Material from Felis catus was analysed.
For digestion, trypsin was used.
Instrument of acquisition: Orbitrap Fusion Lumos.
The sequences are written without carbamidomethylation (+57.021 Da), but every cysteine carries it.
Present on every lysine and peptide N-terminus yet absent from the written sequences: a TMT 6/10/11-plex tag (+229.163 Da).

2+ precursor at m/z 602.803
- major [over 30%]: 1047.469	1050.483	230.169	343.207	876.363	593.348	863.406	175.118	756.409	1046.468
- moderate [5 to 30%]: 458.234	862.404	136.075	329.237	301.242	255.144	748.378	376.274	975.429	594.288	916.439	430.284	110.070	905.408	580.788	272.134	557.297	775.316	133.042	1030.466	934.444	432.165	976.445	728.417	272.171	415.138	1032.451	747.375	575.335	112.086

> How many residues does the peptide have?
Residue count: 7.

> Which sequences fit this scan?
VTYYCNR
Assignment confidence: firm

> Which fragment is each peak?
230.169  tag ion
876.363  y6
593.348  b3
175.118  y1
756.409  b4
136.075  immonium Y
329.237  b1
301.242  a1
594.288  precursor-NH3++
916.439  b5
430.284  b2
272.134  y2-NH3
775.316  y5
133.042  immonium C(cam)
432.165  y3-NH3
728.417  a4
575.335  b3-H2O
112.086  immonium R-NH3

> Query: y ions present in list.
y1, y5 and y6.

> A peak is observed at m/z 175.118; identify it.
You are looking at y1 at m/z 175.118, which corresponds to the last residue (R), charge 1+.

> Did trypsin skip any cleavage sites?
It has none.